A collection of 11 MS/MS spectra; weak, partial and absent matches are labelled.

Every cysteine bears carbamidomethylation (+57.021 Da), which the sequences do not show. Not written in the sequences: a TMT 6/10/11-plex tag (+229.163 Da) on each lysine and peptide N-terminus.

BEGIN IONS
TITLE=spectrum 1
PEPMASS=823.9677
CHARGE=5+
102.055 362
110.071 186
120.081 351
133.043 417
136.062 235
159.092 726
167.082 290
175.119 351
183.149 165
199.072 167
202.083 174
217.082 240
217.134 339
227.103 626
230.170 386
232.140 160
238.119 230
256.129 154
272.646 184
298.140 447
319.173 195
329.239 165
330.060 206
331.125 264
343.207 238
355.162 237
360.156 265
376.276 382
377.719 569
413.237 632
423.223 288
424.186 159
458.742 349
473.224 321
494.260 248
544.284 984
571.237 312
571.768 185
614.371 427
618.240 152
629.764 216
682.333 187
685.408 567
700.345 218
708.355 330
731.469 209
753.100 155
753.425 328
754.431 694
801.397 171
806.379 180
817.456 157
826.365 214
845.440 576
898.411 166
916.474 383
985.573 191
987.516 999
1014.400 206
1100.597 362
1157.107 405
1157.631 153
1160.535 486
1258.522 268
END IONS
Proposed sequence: VLGDACAALSENSEAWEPSAPEAGSEPFDTSS[Phospho]PQSGR
Estimated confidence: 60%
Runners-up: VLGDACAALSENSEAWEPSAPEAGSEPFDTS[Phospho]SPQSGR, 25%
The doubt is over which residue is modified.
Protein: Zinc fingers and homeoboxes protein 3 (Zhx3, Q80Z36)
Fragment matches, assuming the first:
- y1, 175.119
- y2, 232.140
- y3, 319.173
- y5, 544.284
- y5(2+), 272.646
- y9, 1014.400
- y11, 1258.522
- y11(2+), 629.764
- b1, 329.239
- b4, 614.371
- b5, 685.408
- b6, 845.440
- b7, 916.474
- b8, 987.516
- b9, 1100.597
- y7-H3PO4, 700.345
- y11-H3PO4, 1160.535
- int. PSA-H2O, 238.119
- int. PSA, 256.129
- int. APE, 298.140
- int. SEN, 331.125
- int. PEAG, 355.162
- int. PFD, 360.156
- int. PEAGSE, 571.237
- imm E, 102.055
- imm F, 120.081
- imm C(cam), 133.043
- imm W, 159.092
- tag ion, 230.170

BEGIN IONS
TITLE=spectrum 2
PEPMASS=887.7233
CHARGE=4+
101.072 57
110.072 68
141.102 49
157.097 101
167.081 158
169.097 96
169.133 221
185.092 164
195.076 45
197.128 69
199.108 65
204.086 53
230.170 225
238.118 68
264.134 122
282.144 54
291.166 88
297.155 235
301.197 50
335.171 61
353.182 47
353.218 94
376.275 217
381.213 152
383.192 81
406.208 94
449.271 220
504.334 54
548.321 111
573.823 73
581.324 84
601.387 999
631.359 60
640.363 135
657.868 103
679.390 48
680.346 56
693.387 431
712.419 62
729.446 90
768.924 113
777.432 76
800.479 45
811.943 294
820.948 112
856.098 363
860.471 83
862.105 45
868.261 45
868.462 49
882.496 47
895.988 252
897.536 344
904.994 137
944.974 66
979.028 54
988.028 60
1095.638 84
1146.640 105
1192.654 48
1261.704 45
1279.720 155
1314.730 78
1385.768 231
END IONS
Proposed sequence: TAEEKEPAAPAS[Phospho]PAPSPVPSPTPAQPQK
Estimated confidence: 98%
Runners-up: none found
Cleavages seen: 13 of 27
Protein: MAP7 domain-containing protein 1 (Map7d1, A0A8I5ZM56)
Fragment matches:
- y1, 376.275
- y2, 504.334
- y3, 601.387
- y3(2+), 301.197
- y4, 729.446
- y5, 800.479
- y6, 897.536
- y6(2+), 449.271
- y8, 1095.638
- y8(2+), 548.321
- y10, 1279.720
- y10(2+), 640.363
- b6, 1146.640
- b6(2+), 573.823
- b8, 1314.730
- b8(2+), 657.868
- b9, 1385.768
- b9(2+), 693.387
- b11(2+), 777.432
- b14(2+), 944.974
- y4-NH3, 712.419
- y10-H2O, 1261.704
- y10-H2O(2+), 631.359
- b11-NH3(2+), 768.924
- b12-H3PO4(2+), 811.943
- b13-H3PO4(2+), 860.471
- b14-H3PO4(2+), 895.988
- b16-H3PO4(2+), 988.028
- int. PA-CO, 141.102
- int. PS-CO, 157.097
- int. PS-H2O, 167.081
- int. PA, 169.097
- int. PV-CO, 169.133
- int. PS, 185.092
- int. PV, 197.128
- int. PT, 199.108
- int. PSP-H2O, 264.134
- int. PSP, 282.144
- int. PAQ, 297.155
- int. PAPS, 353.182
- int. PSPV, 381.213
- int. PSPT, 383.192
- imm Q, 101.072
- tag ion, 230.170

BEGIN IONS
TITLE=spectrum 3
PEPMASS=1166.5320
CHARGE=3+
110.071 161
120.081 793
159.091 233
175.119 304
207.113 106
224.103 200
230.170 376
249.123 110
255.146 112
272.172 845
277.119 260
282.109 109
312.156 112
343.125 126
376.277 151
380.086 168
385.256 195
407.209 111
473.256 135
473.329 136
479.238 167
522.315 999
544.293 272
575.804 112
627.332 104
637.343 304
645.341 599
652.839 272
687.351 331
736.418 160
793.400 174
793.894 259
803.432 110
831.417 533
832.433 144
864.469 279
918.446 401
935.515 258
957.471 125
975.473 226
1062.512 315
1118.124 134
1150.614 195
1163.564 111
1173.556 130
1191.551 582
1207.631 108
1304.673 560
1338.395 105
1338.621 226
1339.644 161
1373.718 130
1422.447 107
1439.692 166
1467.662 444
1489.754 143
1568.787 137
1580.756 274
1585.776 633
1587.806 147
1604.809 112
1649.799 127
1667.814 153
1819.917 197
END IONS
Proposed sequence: GGEATWSGSEFEISFPDS[Phospho]PGSQAQVDHLPR
Estimated confidence: 99%
Runners-up: none found
Cleavages seen: 22 of 29
Fragment matches:
- y1, 175.119
- y2, 272.172
- y3, 385.256
- y4, 522.315
- y5, 637.343
- y6, 736.418
- y7, 864.469
- y8, 935.515
- y10(2+), 575.804
- y11, 1207.631
- y12, 1304.673
- y12(2+), 652.839
- b3, 473.256
- b4, 544.293
- b5, 645.341
- b6, 831.417
- b7, 918.446
- b8, 975.473
- b9, 1062.512
- b10, 1191.551
- b11, 1338.621
- b12, 1467.662
- b13, 1580.756
- y2-NH3, 255.146
- y13-H3PO4(2+), 687.351
- y15-H3PO4, 1585.776
- y15-H3PO4(2+), 793.400
- b5-H2O, 627.332
- b8-H2O, 957.471
- int. EF-CO, 249.123
- int. EF, 277.119
- int. PDS[Phospho], 380.086
- imm H, 110.071
- imm F, 120.081
- imm W, 159.091
- tag ion, 230.170
- y15-H3PO4(2+) M+1, 793.894

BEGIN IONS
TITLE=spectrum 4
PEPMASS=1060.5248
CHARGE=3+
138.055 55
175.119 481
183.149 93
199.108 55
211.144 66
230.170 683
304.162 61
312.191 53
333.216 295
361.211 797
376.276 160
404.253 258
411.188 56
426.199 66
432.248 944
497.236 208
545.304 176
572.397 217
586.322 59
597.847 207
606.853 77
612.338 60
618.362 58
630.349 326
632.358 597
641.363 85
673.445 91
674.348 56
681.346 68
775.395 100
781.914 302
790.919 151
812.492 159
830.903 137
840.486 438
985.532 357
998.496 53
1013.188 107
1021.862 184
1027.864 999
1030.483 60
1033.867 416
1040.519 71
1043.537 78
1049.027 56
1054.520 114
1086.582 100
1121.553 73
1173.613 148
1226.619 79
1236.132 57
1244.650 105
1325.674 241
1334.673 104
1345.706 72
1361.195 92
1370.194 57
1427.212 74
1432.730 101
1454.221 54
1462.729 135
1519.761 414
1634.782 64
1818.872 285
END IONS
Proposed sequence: MAPTPIPTRS[Phospho]PSDSSTASTPITEQIER
Estimated confidence: 99%
Runners-up: none found
Cleavages seen: 19 of 26
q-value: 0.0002
Protein: Drebrin (Dbn1, Q07266)
Fragment matches:
- y1, 175.119
- y2, 304.162
- y4, 545.304
- y5, 674.348
- y6, 775.395
- y8, 985.532
- y9, 1086.582
- y10, 1173.613
- y11, 1244.650
- y12, 1345.706
- y13, 1432.730
- y14, 1519.761
- y15, 1634.782
- y17, 1818.872
- b1, 361.211
- b2, 432.248
- b4, 630.349
- b6, 840.486
- b9(2+), 597.847
- b10(2+), 681.346
- b13(2+), 830.903
- y21-H3PO4(2+), 1121.553
- y25-H3PO4(2+), 1325.674
- y26-H3PO4(2+), 1361.195
- b4-H2O, 612.338
- b10-H3PO4(2+), 632.358
- b13-H3PO4(2+), 781.914
- b18-H3PO4(2+), 998.496
- b19-H3PO4(2+), 1049.027
- a1, 333.216
- a2, 404.253
- a6, 812.492
- prec-H3PO4(3+), 1027.864
- prec-H2O(3+), 1054.520
- int. PI-CO, 183.149
- int. PT, 199.108
- int. PI, 211.144
- int. TPI, 312.191
- tag ion, 230.170

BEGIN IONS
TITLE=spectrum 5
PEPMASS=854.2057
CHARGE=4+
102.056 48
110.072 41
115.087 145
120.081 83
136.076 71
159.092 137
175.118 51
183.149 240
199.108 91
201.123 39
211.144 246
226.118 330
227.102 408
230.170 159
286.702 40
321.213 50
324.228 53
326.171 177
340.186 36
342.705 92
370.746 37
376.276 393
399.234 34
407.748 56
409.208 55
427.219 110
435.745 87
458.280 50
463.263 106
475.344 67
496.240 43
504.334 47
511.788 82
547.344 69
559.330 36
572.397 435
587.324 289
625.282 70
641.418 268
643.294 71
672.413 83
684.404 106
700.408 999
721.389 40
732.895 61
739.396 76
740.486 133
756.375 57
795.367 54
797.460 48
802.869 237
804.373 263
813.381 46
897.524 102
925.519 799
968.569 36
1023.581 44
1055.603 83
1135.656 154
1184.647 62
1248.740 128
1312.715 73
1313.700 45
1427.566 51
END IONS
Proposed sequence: VEELPQPLIPEVTSELGAESNNVS[Phospho]PVK
Estimated confidence: 99%
Runners-up: none found
Cleavages seen: 11 of 26
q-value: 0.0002
Fragment matches:
- y1, 376.276
- y2, 475.344
- y3, 572.397
- y3(2+), 286.702
- y4, 739.396
- b2, 458.280
- b3, 587.324
- b4, 700.408
- b5, 797.460
- b6, 925.519
- b8, 1135.656
- b9, 1248.740
- y4-H3PO4, 641.418
- y4-H2O, 721.389
- y4-H3PO4(2+), 321.213
- y5-H3PO4, 740.486
- y5-H3PO4(2+), 370.746
- y7-H3PO4, 968.569
- y8-H3PO4, 1055.603
- y9-H3PO4, 1184.647
- y11-H3PO4, 1312.715
- a3, 559.330
- a4, 672.413
- a6, 897.524
- int. LP-CO, 183.149
- int. PE-CO, 199.108
- int. VT, 201.123
- int. LP, 211.144
- int. PQ, 226.118
- int. PE, 227.102
- int. PLI, 324.228
- int. PEV, 326.171
- int. ELP, 340.186
- int. PEVT, 427.219
- int. PEVTSE, 643.294
- imm E, 102.056
- tag ion, 230.170

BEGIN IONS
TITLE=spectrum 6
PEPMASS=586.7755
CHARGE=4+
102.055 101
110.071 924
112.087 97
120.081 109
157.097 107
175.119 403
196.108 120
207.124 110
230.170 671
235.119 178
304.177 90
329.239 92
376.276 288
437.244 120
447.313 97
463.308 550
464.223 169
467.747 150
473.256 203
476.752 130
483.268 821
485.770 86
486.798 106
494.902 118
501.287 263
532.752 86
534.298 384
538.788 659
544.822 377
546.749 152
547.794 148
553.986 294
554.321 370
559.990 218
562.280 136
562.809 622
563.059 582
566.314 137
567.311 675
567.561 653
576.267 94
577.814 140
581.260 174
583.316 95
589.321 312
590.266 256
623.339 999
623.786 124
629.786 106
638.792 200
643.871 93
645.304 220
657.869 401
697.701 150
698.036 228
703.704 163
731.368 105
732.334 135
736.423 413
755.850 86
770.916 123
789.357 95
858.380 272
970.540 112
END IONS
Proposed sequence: GGEDGSGS[Phospho]PHSPPHLCSK
Estimated confidence: 98%
Runners-up: none found
Cleavages seen: 12 of 17
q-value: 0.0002
Fragment matches:
- y1, 376.276
- y2, 463.308
- y3, 623.339
- y4, 736.423
- y5(2+), 437.244
- y6, 970.540
- y6(2+), 485.770
- y7(2+), 534.298
- y8(2+), 577.814
- b3, 473.256
- b5, 645.304
- b6, 732.334
- b7, 789.357
- b8-H3PO4, 858.380
- b10-H3PO4(2+), 546.749
- b11-H3PO4(2+), 590.266
- b12-H3PO4(2+), 638.792
- b14-H3PO4(2+), 755.850
- prec-H3PO4(4+), 562.280
- imm E, 102.055
- imm H, 110.071
- tag ion, 230.170

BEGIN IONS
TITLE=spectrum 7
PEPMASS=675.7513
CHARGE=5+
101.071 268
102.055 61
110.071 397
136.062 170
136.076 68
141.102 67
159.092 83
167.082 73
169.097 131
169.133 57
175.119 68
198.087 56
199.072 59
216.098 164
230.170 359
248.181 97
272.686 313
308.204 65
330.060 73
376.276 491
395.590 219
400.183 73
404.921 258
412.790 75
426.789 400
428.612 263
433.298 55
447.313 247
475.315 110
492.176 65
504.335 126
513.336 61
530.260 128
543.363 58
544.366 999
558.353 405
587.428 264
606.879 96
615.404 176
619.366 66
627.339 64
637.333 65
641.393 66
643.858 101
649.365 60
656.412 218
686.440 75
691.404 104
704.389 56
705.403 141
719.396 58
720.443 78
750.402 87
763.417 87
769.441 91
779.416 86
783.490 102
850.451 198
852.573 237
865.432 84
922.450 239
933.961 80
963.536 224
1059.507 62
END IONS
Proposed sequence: KPPAPPS[Phospho]PVQSQSPSTNWS[Phospho]PAAPAK
Estimated confidence: 60%
Runners-up: KPPAPPS[Phospho]PVQSQS[Phospho]PSTNWSPAAPAK, 25%; KPPAPPS[Phospho]PVQSQSPS[Phospho]TNWSPAAPAK, 10%
The doubt is over which residue is modified.
Protein: Serine and arginine repetitive matrix 1 (Srrm1, F7FND9)
Fragment matches, assuming the first:
- y1, 376.276
- y2, 447.313
- y3, 544.366
- y3(2+), 272.686
- y4, 615.404
- y4(2+), 308.204
- y5, 686.440
- y6, 783.490
- b1, 587.428
- b4, 852.573
- b4(2+), 426.789
- b5(2+), 475.315
- b9(2+), 705.403
- b7-H3PO4(2+), 558.353
- b8-H3PO4(2+), 606.879
- b9-H3PO4(2+), 656.412
- b10-H3PO4(2+), 720.443
- int. PA-CO, 141.102
- int. PA, 169.097
- int. QS-H2O, 198.087
- int. QS, 216.098
- int. SQSP, 400.183
- imm Q, 101.071
- imm W, 159.092
- tag ion, 230.170

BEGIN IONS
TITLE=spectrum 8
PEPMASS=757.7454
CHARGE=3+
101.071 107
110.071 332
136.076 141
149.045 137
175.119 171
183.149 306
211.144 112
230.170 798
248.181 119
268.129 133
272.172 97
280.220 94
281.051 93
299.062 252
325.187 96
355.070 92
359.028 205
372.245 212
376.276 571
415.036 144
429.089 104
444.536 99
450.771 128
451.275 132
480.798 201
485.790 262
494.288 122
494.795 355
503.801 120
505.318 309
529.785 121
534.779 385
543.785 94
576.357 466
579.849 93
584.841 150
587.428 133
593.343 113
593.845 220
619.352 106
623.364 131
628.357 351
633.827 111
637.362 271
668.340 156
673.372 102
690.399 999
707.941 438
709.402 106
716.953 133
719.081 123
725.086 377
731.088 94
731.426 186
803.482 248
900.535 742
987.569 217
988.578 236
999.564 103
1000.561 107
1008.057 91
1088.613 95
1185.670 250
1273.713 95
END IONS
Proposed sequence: KSS[Phospho]TGSPTSPINAEK
Estimated confidence: 75%
Runners-up: KS[Phospho]STGSPTSPINAEK, 20%
The doubt is over which residue is modified.
Fragment matches, assuming the first:
- y1, 376.276
- y2, 505.318
- y3, 576.357
- y4, 690.399
- y5, 803.482
- y6, 900.535
- y6(2+), 450.771
- y7, 987.569
- y7(2+), 494.288
- y8, 1088.613
- y9, 1185.670
- y9(2+), 593.343
- b1, 587.428
- b6(2+), 543.785
- y4-NH3, 673.372
- b3-H3PO4(2+), 372.245
- b5-H3PO4(2+), 451.275
- b6-H3PO4, 988.578
- b6-H3PO4(2+), 494.795
- b6-H2O(2+), 534.779
- b8-H3PO4(2+), 593.845
- b8-H2O(2+), 633.827
- b9-H3PO4, 1273.713
- b9-H3PO4(2+), 637.362
- prec-H3PO4(3+), 725.086
- int. PI-CO, 183.149
- int. PI, 211.144
- int. PIN, 325.187
- tag ion, 230.170

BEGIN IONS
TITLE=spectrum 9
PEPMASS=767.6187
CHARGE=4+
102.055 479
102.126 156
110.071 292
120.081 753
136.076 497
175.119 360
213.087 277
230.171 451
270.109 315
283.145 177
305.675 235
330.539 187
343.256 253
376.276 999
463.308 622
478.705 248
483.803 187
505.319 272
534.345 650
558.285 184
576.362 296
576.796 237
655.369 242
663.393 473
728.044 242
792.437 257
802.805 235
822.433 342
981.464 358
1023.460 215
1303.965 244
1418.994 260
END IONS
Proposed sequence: LSS[Phospho]SDS[Phospho]IGPDVTDILSDIAEEASK
Estimated confidence: 15%
Runners-up: LS[Phospho]S[Phospho]SDSIGPDVTDILSDIAEEASK, 15%; LSSS[Phospho]DS[Phospho]IGPDVTDILSDIAEEASK, 15%; LSS[Phospho]S[Phospho]DSIGPDVTDILSDIAEEASK, 10%
The doubt is over which residue is modified.
Fragment matches, assuming the first:
- y1, 376.276
- y2, 463.308
- y3, 534.345
- y4, 663.393
- y5, 792.437
- b1, 343.256
- b7-H3PO4, 981.464
- int. GPD, 270.109
- imm E, 102.055
- tag ion, 230.171

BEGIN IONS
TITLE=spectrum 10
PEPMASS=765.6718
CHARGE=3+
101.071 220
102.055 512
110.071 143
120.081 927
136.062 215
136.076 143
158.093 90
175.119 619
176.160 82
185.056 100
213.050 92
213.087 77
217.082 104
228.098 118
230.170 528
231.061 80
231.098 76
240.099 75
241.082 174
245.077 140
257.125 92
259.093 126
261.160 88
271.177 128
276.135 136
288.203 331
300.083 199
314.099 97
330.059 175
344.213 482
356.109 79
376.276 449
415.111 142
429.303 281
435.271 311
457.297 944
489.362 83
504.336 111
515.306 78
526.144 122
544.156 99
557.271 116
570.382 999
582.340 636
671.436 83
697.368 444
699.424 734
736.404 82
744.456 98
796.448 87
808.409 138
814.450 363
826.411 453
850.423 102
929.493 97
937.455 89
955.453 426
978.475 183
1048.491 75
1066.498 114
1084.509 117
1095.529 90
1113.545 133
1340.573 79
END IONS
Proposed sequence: NLLEDDS[Phospho]DEEEDFFLR
Estimated confidence: 99%
Runners-up: none found
Cleavages seen: 12 of 15
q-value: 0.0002
Protein: Vesicle-associated membrane protein 4 (Vamp4, A0ABK0M2V9)
Fragment matches:
- y1, 175.119
- y2, 288.203
- y3, 435.271
- y4, 582.340
- y5, 697.368
- y6, 826.411
- y7, 955.453
- b1, 344.213
- b2, 457.297
- b3, 570.382
- b4, 699.424
- b5, 814.450
- y1-NH3, 158.093
- y2-NH3, 271.177
- b5-H2O, 796.448
- a2, 429.303
- int. ED-CO, 217.082
- int. DD, 231.061
- int. EE-CO, 231.098
- int. EE-H2O, 241.082
- int. ED, 245.077
- int. EE, 259.093
- int. FL, 261.160
- imm E, 102.055
- imm F, 120.081
- tag ion, 230.170

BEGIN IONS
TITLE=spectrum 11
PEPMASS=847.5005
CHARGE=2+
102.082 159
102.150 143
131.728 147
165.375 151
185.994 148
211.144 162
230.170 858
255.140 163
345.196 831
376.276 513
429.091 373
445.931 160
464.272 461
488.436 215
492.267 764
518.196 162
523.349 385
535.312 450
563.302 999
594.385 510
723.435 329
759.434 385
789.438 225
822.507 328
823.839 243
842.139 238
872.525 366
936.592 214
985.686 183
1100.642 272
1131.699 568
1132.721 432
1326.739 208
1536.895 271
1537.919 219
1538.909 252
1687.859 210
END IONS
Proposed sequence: DFAPVIVEAFK
Estimated confidence: 99%
Runners-up: none found
Cleavages seen: 9 of 10
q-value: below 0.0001
Protein: Regulation of nuclear pre-mRNA domain-containing protein 1A (RGD1307374_predicted, A6J2K6)
Fragment matches:
- y1, 376.276
- y2, 523.349
- y3, 594.385
- y4, 723.435
- y5, 822.507
- y8, 1131.699
- b1, 345.196
- b2, 492.267
- b3, 563.302
- b5, 759.434
- b6, 872.525
- b8, 1100.642
- a2, 464.272
- a3, 535.312
- tag ion, 230.170

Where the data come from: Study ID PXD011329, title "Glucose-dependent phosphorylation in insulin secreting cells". The sample originates from Rattus norvegicus. Proteins were cut into peptides with trypsin. Instrument of acquisition: LTQ Orbitrap Elite.